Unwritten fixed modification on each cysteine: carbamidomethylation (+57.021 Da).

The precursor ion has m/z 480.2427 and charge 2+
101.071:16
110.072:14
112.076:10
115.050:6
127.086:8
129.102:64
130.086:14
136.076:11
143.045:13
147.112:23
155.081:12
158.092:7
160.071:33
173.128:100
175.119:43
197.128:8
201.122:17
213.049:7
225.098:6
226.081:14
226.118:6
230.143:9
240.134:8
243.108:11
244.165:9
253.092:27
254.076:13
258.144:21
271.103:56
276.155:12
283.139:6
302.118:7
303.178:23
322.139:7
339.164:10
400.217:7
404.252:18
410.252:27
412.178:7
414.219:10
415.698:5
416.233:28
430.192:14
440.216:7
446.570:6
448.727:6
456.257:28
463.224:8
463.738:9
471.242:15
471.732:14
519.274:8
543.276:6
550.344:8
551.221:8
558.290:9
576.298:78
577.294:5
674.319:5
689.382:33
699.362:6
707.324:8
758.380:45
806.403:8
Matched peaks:
147.112  y1 +K
276.155  y2 +E
404.252  y3 +K
519.274  y4 +D
576.298  y5 +G
689.382  y6 +I
143.045  b1 +(fo)-N
271.103  b2 +Q
129.102  y1-H2O
130.086  y1-NH3
258.144  y2-H2O
558.290  y5-H2O
400.217  y7-H2O^2
253.092  b2-H2O
254.076  b2-NH3
115.050  a1
243.108  a2
471.242  prec-H2O^2
471.732  prec-NH3^2
430.192  internal-GDKE
101.071  Imm-Q
Call: (fo)-NQIGDKEK
Chance of being right: 85%
Alternative assignments: other (confidence 15%)
Molecular formula: C39H66N12O16
Matched intensity: 44%
Backbone bonds with an ion: 7 of 7
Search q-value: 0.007
Protein's organism: Mus musculus
Neutral mass: 958.471 Da
Order taken from the database: none

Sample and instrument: Sample: Mus musculus. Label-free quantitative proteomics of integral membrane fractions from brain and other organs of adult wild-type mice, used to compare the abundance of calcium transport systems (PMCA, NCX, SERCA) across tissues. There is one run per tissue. Sample conditions: genotype: wild type; material: lung; extract: integral membrane fraction (carbonate-extracted); time: adult. Protease used: trypsin.